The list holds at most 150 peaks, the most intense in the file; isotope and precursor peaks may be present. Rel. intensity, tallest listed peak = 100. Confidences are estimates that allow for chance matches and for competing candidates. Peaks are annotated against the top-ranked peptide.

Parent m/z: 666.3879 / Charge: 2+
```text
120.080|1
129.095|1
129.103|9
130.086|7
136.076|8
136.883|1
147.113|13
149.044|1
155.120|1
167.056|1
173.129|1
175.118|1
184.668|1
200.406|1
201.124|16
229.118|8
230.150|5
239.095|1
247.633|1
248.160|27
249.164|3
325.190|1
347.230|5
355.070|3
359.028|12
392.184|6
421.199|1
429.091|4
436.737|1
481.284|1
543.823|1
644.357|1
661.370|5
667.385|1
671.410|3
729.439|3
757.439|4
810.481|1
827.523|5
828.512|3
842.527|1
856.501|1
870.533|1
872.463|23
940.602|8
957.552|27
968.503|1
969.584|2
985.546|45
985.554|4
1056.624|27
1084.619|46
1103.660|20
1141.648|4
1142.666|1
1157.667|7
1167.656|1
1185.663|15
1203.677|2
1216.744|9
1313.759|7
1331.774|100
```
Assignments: y1-H2O (129.103), y1-NH3 (130.086), imm(Y) (136.076), y1 (147.113), a2 (201.124), b2 (229.118), y2-H2O (230.150), y2 (248.160), y2 isotope (249.164), PNI internal (325.190), y3 (347.230), b3 (392.184), b7++ (436.737), y9-NH3++ (543.823), b5 (661.370), y6 (671.410), y7-NH3 (810.481), y7 (827.523), b7 (872.463), y8 (940.602), a8 (957.552), b8 (985.546), a9 (1056.624), b9 (1084.619), y9 (1103.660), a10 (1157.667), b10-H2O (1167.656), b10 (1185.663), y10 (1216.744), p (1331.774)
Interpretation: DLYIRPNIVTK 0.99
Modifications: none; Molecular formula: C61H102N16O17; Matched intensity: 87%; Bond coverage: 9 of 10; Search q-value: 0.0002; Neutral mass: 1330.761 Da

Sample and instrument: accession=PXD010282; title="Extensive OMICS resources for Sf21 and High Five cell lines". The study covers Spodoptera frugiperda and Trichoplusia ni. Experimental condition: strain: High Five; material: cells; extract: tryptic peptides, high pH reversed-phase prefractionated; method: MaxQuant Andromeda peak list, HCD FTMS. The protease used was trypsin. Processing: isotope clusters collapsed and converted to charge 1; other peaks left as measured.